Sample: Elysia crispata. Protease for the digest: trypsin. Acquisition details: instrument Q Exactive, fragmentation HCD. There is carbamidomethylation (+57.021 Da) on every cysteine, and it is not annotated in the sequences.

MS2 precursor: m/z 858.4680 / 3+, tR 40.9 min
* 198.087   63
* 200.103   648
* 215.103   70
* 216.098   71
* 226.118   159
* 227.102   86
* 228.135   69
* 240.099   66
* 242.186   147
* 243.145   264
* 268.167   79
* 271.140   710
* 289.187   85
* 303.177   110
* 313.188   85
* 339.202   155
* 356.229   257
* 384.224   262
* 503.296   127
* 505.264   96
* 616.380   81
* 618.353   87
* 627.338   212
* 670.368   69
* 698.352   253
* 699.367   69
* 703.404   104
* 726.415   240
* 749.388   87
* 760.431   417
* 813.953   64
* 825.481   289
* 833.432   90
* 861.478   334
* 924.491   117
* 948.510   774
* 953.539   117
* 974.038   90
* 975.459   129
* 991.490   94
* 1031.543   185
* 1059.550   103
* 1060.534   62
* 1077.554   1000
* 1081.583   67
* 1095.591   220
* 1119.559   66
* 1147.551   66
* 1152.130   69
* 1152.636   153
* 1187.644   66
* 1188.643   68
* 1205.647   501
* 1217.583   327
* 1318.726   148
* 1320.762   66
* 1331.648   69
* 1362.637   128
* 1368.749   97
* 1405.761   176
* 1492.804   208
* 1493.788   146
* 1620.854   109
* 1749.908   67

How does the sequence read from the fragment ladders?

The neutral mass calculated from the precursor m/z 858.4680 and charge 3+ is 2572.382 Da.

y ions, from the C-terminus, starting at water plus a proton (19.018):
y2 303.177: +284.159 = a gap that could be Q + R
y4 503.296: +200.119 = a gap that could be L/I + S, or T + V
y5 616.380: +113.084 = L/I
y6 703.404: +87.024 = S
y7 760.431: +57.027 = G
y8 861.478: +101.047 = T
y9 948.510: +87.032 = S
y10 1077.554: +129.044 = E
y11 1205.647: +128.093 = K
y12 1318.726: +113.079 = L/I
y13 1405.761: +87.035 = S
y14 1492.804: +87.043 = S
y15 1620.854: +128.050 = Q
From the final y ion to the full peptide (MH+): 952.54 = a gap, left open

b ladder (N-terminus first), start = proton (1.007):
b ion 200.103: +199.096 = a gap that could be A + Q
b ion 271.140: +71.037 = A
b ion 384.224: +113.084 = L/I
b ion 726.415: +342.191 = a gap that could be R + W
b ion 825.481: +99.066 = V
b ion 953.539: +128.058 = Q
b ion 1368.749: +415.210 = a gap, left open

From these steps alone: [gap 199.096]AL[gap 342.191]VQQSSLKESTGSL[gap 200.119][gap 284.159]. L = Leu or Ile.

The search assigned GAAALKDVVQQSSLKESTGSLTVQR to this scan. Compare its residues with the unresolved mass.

The gap of 199.096 is GAA, calculated 199.096.
The gap of 342.191 is KDV, calculated 342.190.
The gap of 200.119 is TV, calculated 200.116.
The gap of 284.159 is QR, calculated 284.160.
Its calculated mass is 2572.382 Da, and the precursor gives 2572.382.

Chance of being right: 99%
Matched peaks:
y(2) 303.177
y(4) 503.296
y(5) 616.380
y(6) 703.404
y(7) 760.431
y(8) 861.478
y(9) 948.510
y(10) 1077.554
y(11) 1205.647
y(12) 1318.726
y(13) 1405.761
y(14) 1492.804
y(15) 1620.854
y(17) 2+ 924.491
y(18) 2+ 974.038
y(19) 2+ 1031.543
y(20) 2+ 1095.591
y(21) 2+ 1152.130
y(22) 2+ 1187.644
b(3) 200.103
b(4) 271.140
b(5) 384.224
b(8) 726.415
b(9) 825.481
b(10) 953.539
b(14) 1368.749
y(4)-H2O 2+ 243.145
y(10)-H2O 1059.550
y(10)-NH3 1060.534
a(5) 356.229
internal-QS-H2O 198.087
internal-DV 215.103
internal-QS 216.098
internal-VQ 228.135
internal-LK 242.186
y(21) 2+ iso1 1152.636